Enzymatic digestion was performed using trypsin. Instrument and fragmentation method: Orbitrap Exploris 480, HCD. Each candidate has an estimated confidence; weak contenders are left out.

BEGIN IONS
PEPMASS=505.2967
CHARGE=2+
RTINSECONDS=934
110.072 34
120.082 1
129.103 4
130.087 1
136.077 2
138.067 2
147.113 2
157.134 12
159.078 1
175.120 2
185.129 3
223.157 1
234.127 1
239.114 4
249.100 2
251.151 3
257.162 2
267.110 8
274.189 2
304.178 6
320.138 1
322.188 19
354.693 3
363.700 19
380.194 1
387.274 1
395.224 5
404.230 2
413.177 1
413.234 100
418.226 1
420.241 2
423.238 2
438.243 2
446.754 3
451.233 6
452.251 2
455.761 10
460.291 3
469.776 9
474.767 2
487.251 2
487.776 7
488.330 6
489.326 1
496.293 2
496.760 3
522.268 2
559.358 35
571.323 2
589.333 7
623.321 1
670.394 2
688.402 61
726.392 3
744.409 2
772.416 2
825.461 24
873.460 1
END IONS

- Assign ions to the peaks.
  110.072 (imm H), 157.134 (a2+), 185.129 (b2+), 223.157 (int(LH-CO)), 239.114 (int(HE-CO)), 249.100 (int(HE-H2O)), 251.151 (int(LH)), 257.162 (y2-NH3+), 267.110 (int(HE)), 274.189 (y2+), 304.178 (b3-H2O+), 322.188 (b3+), 380.194 (int(LHE)), 387.274 (y3+), 404.230 (y7-H2O++), 413.234 (y7++), 423.238 (a4+), 438.243 (b8-NH3++), 446.754 (b8++), 451.233 (b4+), 469.776 (y8++), 496.293 (precursor-H2O++), 522.268 (b5+), 559.358 (y5+), 623.321 (b6+), 670.394 (y6-H2O+), 688.402 (y6+), 825.461 (y7+)

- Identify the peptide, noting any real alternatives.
  ALHEATIRV
Posterior probability: 0.99

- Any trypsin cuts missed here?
  missed=1; after R8.

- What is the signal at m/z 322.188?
  The peak at m/z 322.188 is assigned to b3+, which represents the first 3 residues (ALH), charge 1+.